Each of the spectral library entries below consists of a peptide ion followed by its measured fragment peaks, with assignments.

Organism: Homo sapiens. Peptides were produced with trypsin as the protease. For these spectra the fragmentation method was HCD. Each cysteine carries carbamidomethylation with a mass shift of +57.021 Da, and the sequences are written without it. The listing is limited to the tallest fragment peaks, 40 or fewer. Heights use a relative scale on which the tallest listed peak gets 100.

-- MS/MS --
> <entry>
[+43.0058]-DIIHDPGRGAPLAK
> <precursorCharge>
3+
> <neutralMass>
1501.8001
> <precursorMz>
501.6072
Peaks
129.102 <58> = y1-H2O
130.086 <42> = y1-NH3
147.113 <59> = y1
166.061 <9>
181.108 <10>
200.139 <7> = y2-H2O
201.123 <24> = y2-NH3
218.149 <32> = y2
229.118 <8>
244.128 <8> = a2
251.150 <20> = internal IH
253.092 <100> = internal HD
268.650 <11>
272.123 <42> = b2
311.194 <13>
346.166 <7>
366.176 <28> = internal IHD
373.539 <19> = y11^3+
394.692 <8>
428.285 <9> = y4
433.762 <87> = y9^2+
437.236 <12>
439.239 <15> = internal PGRGA
451.234 <18>
486.753 <12>
491.275 <9> = y10^2+
536.293 <8> = internal PGRGAP
538.266 <21> = b10^2+
559.805 <43> = y11^2+
594.287 <8>
616.346 <10> = y12^2+
621.381 <31>
637.292 <14> = b5
649.376 <41>
692.418 <26>
720.413 <34>
738.423 <19>
866.518 <82> = y9
901.459 <8>
981.546 <15> = y10
Chance of being right: 99%